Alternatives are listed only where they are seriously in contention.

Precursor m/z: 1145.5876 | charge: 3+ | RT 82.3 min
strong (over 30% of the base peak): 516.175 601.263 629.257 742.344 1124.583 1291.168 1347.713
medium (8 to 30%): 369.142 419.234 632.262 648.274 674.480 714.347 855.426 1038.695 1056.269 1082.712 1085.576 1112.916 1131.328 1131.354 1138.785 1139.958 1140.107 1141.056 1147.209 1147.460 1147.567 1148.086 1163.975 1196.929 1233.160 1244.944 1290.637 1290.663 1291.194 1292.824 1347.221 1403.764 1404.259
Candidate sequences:
* [-17.0265]-QAADM[+15.9949]ILLDDNFASIVTGVEEGRLIFDNLKK (prob. 60%)
Neutral mass: 3433.741 Da
Fragment annotation:
1233.160	y22++
1290.663	y23++
1347.221	y24++
1403.764	y25++
369.142	b4
516.175	b5
629.257	b6
742.344	b7
855.426	b8
601.263	a6
714.347	a7
1291.168	y23++ 13C
1347.713	y24++ 13C
1404.259	y25++ 13C

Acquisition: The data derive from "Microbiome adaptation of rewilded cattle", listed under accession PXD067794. Species sampled: Bos taurus. Conditions of this sample: material: feces; setting: rewilded free-ranging herd, forest and coastal foraging; extract: microbial cell protein, in-gel tryptic digest. Digestion protease: trypsin. The mass spectrometer was timsTOF Pro.